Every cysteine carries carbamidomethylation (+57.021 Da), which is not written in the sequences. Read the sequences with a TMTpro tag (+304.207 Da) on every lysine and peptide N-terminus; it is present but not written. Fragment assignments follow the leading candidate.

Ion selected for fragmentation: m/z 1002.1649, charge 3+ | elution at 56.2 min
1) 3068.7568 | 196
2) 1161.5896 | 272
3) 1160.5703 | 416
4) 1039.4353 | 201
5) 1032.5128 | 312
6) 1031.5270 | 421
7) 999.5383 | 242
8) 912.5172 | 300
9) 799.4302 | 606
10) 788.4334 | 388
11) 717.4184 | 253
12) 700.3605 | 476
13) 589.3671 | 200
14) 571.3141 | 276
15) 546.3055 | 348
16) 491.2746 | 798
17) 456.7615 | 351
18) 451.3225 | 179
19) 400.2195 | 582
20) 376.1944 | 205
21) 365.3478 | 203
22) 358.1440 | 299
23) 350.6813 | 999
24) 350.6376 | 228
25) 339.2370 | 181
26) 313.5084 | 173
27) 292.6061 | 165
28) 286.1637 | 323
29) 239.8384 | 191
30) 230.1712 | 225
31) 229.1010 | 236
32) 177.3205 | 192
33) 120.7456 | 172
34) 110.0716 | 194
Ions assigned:
376.1944 → y3
546.3055 → y5
788.4334 → y7
1031.5270 → y9
1160.5703 → y10
571.3141 → b2
286.1637 → b2²⁺
700.3605 → b3
350.6813 → b3²⁺
799.4302 → b4
400.2195 → b4²⁺
912.5172 → b5
456.7615 → b5²⁺
999.5383 → b6
491.2746 → b6-H2O²⁺
110.0716 → H immonium
Candidate sequences:
1) EHEVLSLCSEQDIEGWLEGINSR (highly likely, 90%)
Mods: only the fixed ones; Error: +5.3 ppm; Explained intensity: 64%; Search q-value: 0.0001; Measured neutral mass: 3003.473 Da

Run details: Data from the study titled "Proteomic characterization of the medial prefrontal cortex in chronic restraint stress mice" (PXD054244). Source organism: Mus musculus. Sample conditions: material: medial prefrontal cortex. Digestion of the proteins employed trypsin. These spectra were measured on Orbitrap Fusion Lumos.